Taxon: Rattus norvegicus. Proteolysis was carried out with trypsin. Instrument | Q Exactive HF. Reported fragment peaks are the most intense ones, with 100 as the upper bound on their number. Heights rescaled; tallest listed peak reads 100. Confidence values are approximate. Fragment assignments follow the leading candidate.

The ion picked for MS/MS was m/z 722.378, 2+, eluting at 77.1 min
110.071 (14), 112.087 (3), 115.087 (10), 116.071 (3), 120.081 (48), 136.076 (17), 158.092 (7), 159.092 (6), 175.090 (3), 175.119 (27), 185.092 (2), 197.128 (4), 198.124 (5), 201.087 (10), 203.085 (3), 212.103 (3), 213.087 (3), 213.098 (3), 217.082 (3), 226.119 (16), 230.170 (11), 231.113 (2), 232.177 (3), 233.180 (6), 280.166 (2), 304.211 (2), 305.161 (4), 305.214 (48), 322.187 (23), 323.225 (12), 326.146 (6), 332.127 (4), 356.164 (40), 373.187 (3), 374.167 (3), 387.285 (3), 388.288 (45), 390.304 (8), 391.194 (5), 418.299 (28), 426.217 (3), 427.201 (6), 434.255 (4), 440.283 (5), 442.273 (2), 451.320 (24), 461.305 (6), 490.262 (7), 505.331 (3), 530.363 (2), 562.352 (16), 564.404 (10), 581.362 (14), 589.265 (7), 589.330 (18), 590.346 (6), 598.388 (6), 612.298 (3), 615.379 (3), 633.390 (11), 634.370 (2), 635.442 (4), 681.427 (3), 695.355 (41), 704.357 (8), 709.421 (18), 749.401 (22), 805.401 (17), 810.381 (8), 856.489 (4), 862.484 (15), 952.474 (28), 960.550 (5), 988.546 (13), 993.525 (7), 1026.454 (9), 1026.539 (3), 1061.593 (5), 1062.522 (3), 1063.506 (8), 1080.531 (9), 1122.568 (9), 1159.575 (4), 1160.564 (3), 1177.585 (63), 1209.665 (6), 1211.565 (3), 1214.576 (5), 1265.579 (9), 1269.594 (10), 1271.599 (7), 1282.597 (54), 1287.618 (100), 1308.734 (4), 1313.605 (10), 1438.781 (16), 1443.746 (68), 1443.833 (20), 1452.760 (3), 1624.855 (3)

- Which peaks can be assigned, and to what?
  175.12 -> y1 +R, 322.19 -> y2 +F, 695.36 -> y5 +LME, 810.38 -> y6 +D, 1026.45 -> y8 +SE, 418.30 -> b1 +[TMTpro]-L, 505.33 -> b2 +S, 634.37 -> b3 +E, 749.40 -> b4 +D, 862.48 -> b5 +L, 993.53 -> b6 +M, 1122.57 -> b7 +E, 158.09 -> y1-NH3, 305.16 -> y2-NH3, 390.30 -> a1, 1443.75 -> precursor, 112.09 -> imm R-NH3, 120.08 -> imm F, 305.21 -> cleaved tag

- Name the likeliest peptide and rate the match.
  [TMTpro]-LSEDLMEFR
Estimated confidence: 99%

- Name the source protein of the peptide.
  TNF receptor associated factor 7 (Traf7, A0A8I6AMJ5), residues 347 to 355; number of other genes with the same peptide: 1.

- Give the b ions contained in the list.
  b1, b2, b3, b4, b5, b6 and b7.

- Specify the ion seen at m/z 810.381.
  The signal at m/z 810.381 corresponds to y6, namely the last 6 residues (DLMEFR), charge 1+.